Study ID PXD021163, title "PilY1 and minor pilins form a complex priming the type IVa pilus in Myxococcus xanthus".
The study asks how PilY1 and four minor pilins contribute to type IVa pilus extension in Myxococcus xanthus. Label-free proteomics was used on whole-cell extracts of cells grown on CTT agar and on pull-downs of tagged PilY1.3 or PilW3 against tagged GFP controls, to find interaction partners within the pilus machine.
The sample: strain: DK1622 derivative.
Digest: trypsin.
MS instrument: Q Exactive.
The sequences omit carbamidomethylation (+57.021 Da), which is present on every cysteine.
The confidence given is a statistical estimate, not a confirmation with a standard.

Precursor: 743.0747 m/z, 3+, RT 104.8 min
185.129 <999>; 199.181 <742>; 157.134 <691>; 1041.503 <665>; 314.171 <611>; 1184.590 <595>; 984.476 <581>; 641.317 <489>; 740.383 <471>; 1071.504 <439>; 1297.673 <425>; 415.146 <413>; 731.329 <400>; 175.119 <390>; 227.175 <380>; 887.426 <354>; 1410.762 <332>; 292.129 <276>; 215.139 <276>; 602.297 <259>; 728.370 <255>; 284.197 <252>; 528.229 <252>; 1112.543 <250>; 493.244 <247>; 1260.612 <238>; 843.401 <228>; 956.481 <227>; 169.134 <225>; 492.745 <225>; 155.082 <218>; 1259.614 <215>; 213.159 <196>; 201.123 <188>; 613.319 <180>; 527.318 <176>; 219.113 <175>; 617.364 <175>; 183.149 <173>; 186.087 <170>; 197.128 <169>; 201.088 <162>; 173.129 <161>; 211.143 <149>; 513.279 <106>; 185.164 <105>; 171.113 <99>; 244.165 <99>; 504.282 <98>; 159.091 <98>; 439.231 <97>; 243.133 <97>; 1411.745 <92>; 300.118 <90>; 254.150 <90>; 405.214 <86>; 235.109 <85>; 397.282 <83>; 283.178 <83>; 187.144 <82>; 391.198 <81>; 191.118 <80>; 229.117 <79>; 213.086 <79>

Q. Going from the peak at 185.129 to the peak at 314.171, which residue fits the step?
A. For a gap of 129.042, the match is glutamate (E), with residue mass 129.043.

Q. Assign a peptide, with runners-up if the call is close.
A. LAELGYAVLLIDLDSQGHATK
Reliability: probable

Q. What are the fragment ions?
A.
m/z 157.134: a(2)
m/z 185.129: b(2)
m/z 284.197: internal-AVL
m/z 292.129: internal-GYA
m/z 314.171: b(3)
m/z 391.198: internal-GYAV
m/z 397.282: internal-AVLL
m/z 405.214: internal-LGYA
m/z 439.231: y(4)-NH3
m/z 513.279: y(5)
m/z 728.370: y(7)
m/z 843.401: y(8)
m/z 956.481: y(9)
m/z 1071.504: y(10)
m/z 1184.590: y(11)
m/z 1297.673: y(12)
m/z 1410.762: y(13)
Probable second peptide in the scan: LLPDSDILVFAGPGVEYYTR, 3+, precursor 742.39. Ions: y(1) 175.119, b(2) 227.175, y(4) 602.297, b(6) 641.317, y(7) 887.426, y(8) 984.476, y(9) 1041.503, y(10) 1112.543, y(11) 1259.614